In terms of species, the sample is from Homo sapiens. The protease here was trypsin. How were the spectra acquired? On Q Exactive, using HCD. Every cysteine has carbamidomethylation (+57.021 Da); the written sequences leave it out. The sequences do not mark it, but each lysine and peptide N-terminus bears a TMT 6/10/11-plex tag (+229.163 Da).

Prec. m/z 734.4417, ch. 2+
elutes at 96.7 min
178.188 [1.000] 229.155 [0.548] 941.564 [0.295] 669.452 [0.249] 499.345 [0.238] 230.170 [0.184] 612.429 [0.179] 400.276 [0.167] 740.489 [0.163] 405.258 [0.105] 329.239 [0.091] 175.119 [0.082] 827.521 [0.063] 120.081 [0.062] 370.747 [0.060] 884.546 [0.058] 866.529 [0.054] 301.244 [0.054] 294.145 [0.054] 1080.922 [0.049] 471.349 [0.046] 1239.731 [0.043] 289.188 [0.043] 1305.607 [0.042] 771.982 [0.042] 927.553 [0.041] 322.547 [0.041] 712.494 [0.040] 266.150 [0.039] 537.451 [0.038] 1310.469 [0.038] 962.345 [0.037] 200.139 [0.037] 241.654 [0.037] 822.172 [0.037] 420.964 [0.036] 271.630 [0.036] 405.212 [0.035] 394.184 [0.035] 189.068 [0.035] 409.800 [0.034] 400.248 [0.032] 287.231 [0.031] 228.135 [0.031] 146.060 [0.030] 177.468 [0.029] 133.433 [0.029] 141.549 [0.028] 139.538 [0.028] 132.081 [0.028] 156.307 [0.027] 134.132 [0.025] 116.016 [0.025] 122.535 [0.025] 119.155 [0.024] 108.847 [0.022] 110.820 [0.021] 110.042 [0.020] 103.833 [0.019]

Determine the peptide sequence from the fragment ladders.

Precursor neutral mass is 1466.869 Da (m/z 734.4417, charge state 2+).

b series, N-terminal end first, starting from the mass of a proton (1.007):
b1 329.239: +328.232 = V with the terminal +229.16
b2 400.276: +71.037 = A
b3 499.345: +99.069 = V
b4 612.429: +113.084 = L/I
b5 669.452: +57.023 = G
b6 740.489: +71.037 = A
b7 827.521: +87.032 = S
b8 884.546: +57.025 = G
b9 941.564: +57.018 = G
b? 1239.731: +298.167 = a stretch that the mass alone does not identify
Final b -> MH+ less water: 210.13 = maybe L/I + P; order not shown

Sequence with mass gaps: VAVLGASGG<gap 298.167><gap 210.13>. I and L are not distinguished.

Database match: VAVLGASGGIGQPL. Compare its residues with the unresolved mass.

IGQ accounts for the 298.167 gap (calc. 298.164).
PL accounts for the 210.13 gap (calc. 210.137).
Total: 1466.866 Da calculated, 1466.869 Da from the precursor.

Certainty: very high, 99%
Annotated peaks: 229.16 y2, 329.24 b1, 400.28 b2, 499.35 b3, 612.43 b4, 669.45 b5, 740.49 b6, 827.52 b7, 884.55 b8, 941.56 b9, 1239.73 b12, 866.53 b8-H2O, 301.24 a1, 471.35 a3, 712.49 a6, 228.14 int(GGI), 230.17 whole tag